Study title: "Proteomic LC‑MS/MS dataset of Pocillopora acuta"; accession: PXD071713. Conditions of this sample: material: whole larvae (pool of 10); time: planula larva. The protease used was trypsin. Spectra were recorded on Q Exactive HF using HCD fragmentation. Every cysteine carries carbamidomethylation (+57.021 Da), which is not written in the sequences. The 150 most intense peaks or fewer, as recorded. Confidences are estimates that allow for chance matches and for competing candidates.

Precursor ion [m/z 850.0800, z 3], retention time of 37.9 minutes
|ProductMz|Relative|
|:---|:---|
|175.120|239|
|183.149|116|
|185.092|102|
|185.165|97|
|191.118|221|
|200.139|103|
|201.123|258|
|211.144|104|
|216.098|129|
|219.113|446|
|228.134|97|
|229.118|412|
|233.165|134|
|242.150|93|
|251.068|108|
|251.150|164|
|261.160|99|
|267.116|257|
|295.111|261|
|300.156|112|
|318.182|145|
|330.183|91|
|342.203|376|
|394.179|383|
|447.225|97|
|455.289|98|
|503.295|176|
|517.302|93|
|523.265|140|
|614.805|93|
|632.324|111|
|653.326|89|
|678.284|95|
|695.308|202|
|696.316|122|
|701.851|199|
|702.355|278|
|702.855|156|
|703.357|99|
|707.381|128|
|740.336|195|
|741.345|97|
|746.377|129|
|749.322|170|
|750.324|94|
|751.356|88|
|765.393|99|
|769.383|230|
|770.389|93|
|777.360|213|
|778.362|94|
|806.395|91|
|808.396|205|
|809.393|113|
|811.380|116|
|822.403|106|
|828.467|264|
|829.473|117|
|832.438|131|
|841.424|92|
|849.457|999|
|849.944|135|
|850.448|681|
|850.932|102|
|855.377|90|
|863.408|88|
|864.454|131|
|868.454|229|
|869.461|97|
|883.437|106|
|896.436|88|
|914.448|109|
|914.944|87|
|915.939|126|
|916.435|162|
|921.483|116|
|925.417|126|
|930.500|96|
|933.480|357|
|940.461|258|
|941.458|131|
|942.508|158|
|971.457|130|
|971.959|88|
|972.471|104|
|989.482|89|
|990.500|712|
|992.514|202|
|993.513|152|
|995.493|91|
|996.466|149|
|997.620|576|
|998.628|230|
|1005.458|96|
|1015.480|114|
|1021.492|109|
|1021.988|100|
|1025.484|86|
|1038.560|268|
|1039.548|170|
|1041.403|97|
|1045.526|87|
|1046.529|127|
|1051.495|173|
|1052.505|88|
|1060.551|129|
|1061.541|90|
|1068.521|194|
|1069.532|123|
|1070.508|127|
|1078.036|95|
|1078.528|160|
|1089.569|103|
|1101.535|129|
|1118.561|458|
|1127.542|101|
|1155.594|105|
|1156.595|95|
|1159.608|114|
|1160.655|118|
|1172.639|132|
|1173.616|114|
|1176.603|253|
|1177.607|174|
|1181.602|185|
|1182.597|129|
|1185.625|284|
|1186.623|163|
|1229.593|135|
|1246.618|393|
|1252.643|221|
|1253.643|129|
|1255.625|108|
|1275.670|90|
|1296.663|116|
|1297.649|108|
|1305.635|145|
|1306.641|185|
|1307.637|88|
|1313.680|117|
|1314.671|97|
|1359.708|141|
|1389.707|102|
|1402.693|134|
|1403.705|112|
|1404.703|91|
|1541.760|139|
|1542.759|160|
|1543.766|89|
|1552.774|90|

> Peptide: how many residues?
Its length is 22 residues.

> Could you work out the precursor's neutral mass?
That works out to 2547.218 Da: (m/z − 1.00728) × 3.

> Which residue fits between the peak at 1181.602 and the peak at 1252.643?
The gap comes to 71.041. The residue that fits is alanine (A), residue mass 71.037.

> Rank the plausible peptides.
M(+15.99)FVLDEADVM(+15.99)IALQGHQDQSIR, probability 0.99

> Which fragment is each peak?
1118.561 [y20-H2O++] | 394.179 [b3] | 295.111 [b2] | 940.461 [y8] | 267.116 [a2] | 175.120 [y1] | 1252.643 [y11] | 1068.521 [y9] | 1181.602 [y10] | 503.295 [y4] | 1051.495 [y9-NH3] | 941.458 [y8 13C] | 1253.643 [y11 13C] | 746.377 [y6] | 1182.597 [y10 13C] | 1069.532 [y9 13C] | 1021.492 [y18++] | 883.437 [y7] | 972.471 [b9-CH4SO] | 1127.542 [y20++] | 1021.988 [y18++ 13C] | 1078.036 [y19++] | 330.183 [b3-CH4SO] | 989.482 [y18-CH4SO++] | 1052.505 [y9-NH3 13C]
Probably mixed in: DILLQQGPEGFASAVR, charge 2, m/z 850.95; its peaks: 229.118 [b2] | 342.203 [b3] | 455.289 [b4] | 707.381 [y7] | 933.480 [y9] | 990.500 [y10] | 1246.618 [y12] | 1359.708 [y13]